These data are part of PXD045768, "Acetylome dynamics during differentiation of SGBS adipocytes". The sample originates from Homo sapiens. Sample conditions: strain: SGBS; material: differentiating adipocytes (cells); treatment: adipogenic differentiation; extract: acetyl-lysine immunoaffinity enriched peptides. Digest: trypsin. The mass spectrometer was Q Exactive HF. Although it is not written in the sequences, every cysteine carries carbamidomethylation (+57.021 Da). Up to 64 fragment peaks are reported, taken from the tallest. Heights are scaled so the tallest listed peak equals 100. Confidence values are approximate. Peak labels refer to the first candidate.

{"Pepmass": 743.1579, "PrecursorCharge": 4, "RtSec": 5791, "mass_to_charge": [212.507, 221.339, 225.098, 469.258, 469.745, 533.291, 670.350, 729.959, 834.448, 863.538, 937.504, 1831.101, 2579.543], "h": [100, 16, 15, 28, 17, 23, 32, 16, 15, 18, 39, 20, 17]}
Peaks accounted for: 533.291 (y5) | 670.350 (y6 +H) | 937.504 (y9 +PAV) | 469.258 (y9++) | 863.538 (b8)
First choice: LLSHSLLVTLASHLPSDFTPAVHASLDK (0.60); else other (0.40)
Neutral mass: 2968.602 Da